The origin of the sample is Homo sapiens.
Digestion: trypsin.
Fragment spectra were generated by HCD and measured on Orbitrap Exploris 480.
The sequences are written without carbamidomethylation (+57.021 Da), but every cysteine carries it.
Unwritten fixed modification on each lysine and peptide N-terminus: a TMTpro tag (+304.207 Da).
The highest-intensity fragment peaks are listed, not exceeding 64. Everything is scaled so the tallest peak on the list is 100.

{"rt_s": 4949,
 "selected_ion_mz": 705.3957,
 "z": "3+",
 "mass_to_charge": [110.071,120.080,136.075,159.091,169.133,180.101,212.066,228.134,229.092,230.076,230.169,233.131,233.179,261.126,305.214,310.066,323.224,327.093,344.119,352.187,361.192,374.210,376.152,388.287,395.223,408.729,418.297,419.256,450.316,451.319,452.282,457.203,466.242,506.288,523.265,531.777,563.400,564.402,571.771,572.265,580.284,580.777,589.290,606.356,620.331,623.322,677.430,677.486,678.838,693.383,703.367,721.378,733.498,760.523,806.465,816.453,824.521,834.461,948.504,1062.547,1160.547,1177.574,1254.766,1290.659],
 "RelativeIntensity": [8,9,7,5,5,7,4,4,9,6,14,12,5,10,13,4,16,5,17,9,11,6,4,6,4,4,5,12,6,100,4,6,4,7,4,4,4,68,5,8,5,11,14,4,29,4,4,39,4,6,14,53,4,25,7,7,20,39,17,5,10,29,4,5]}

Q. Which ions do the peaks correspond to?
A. y1 +K (451.319) | y2 +I (564.402) | y3 +L (677.486) | y4 +M[Oxidation] (824.521) | b1 +N (419.256) | b2 +S (506.288) | b3 +N (620.331) | b4 +T (721.378) | b5 +L (834.461) | b6 +N (948.504) | b7 +N (1062.547) | b8 +D (1177.574) | b9 +I (1290.659) | y4-CH4SO (760.523) | b4-H2O (703.367) | b5-H2O (816.453) | b8-NH3 (1160.547) | a4 (693.383) | a5 (806.465) | internal-LN (228.134) | internal-NN (229.092) | internal-ND (230.076) | internal-IM[Oxidation]-CO (233.131) | internal-IM[Oxidation] (261.126) | internal-NND (344.119) | internal-IM[Oxidation]L (374.210) | internal-DIM[Oxidation] (376.152) | internal-LNND (457.203) | tag ion (305.214)

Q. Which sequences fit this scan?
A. NSNTLNNDIM[Oxidation]LIK (0.99)

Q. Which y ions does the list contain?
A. y1, y2, y3 and y4.

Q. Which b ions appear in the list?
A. b1, b2, b3, b4, b5, b6, b7, b8 and b9.